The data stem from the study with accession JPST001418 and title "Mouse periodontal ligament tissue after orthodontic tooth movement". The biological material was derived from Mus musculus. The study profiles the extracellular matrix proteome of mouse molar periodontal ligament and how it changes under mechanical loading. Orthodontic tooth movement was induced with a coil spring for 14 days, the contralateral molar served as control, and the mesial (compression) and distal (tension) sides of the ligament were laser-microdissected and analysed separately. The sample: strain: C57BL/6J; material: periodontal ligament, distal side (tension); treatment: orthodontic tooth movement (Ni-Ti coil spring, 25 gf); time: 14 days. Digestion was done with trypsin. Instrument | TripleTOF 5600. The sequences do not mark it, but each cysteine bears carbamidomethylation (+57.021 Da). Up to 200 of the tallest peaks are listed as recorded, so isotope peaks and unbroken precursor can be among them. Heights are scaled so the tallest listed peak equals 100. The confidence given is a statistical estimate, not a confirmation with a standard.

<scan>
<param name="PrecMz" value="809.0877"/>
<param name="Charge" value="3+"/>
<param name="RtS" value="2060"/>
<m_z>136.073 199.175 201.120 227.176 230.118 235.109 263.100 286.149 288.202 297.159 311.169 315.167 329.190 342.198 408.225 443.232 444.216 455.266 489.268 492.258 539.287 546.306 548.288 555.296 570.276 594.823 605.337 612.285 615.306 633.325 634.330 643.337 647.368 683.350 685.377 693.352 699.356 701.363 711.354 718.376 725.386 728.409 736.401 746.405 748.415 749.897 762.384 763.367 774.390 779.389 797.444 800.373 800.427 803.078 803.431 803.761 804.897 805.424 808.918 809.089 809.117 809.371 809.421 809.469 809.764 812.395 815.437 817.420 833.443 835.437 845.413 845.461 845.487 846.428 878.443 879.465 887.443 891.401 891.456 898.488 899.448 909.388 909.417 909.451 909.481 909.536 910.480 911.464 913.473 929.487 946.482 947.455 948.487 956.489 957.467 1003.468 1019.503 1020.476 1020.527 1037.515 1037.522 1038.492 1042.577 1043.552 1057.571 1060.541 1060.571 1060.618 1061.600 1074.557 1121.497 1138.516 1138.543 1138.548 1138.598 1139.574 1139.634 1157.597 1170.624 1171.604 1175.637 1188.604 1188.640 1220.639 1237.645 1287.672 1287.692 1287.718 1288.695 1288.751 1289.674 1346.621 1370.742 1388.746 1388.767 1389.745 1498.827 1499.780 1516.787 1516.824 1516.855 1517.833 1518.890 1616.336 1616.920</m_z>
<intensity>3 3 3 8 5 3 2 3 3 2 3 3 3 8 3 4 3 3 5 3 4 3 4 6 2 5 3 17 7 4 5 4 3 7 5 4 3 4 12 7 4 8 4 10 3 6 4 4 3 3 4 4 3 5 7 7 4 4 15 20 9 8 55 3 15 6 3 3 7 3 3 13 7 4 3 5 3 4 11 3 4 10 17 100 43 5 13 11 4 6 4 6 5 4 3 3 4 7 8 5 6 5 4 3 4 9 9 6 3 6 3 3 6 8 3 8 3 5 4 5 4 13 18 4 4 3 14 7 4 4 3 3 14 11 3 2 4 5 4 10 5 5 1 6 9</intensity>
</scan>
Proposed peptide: LLDFGSLSNLQVTQPTVGM[+15.9949]NFK (0.99)
Elemental formula: C108H173N27O34S; Calculated mass: 2424.2359 Da; Precursor error: +2.2 ppm; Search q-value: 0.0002; Neutral mass: 2424.241 Da; Residues whose order the peaks leave open: G5-S6, N9-L10, G18-M19, N20-K22
Fragment assignments:
m/z 408.23: y3+ +NFK
m/z 612.29: y5+ +GM[+15.9949]
m/z 711.35: y6+ +V
m/z 812.40: y7+ +T
m/z 909.45: y8+ +P
m/z 1037.52: y9+ +Q
m/z 1138.55: y10+ +T
m/z 1237.65: y11+ +V
m/z 683.35: y12++ +Q
m/z 227.18: b2+ +LL
m/z 342.20: b3+ +D
m/z 489.27: b4+ +F
m/z 633.33: b6+ +GS
m/z 746.41: b7+ +L
m/z 833.44: b8+ +S
m/z 1060.57: b10+ +NL
m/z 1188.64: b11+ +Q
m/z 1287.69: b12+ +V
m/z 1388.75: b13+ +T
m/z 1516.79: b14+ +Q
m/z 891.46: y8-H2O+
m/z 1019.50: y9-H2O+
m/z 1020.48: y9-NH3+
m/z 1074.56: y10-CH4SO+
m/z 615.31: b6-H2O+
m/z 728.41: b7-H2O+
m/z 815.44: b8-H2O+
m/z 929.49: b9-H2O+
m/z 1042.58: b10-H2O+
m/z 1043.55: b10-NH3+
m/z 1170.62: b11-H2O+
m/z 1171.60: b11-NH3+
m/z 1370.74: b13-H2O+
m/z 1499.78: b14-NH3+
m/z 803.08: precursor-H2O+++
m/z 809.09: precursor+++
m/z 315.17: int LSN
m/z 809.42: precursor+++ 13C
m/z 1288.70: b12+ 13C
m/z 1389.75: b13+ 13C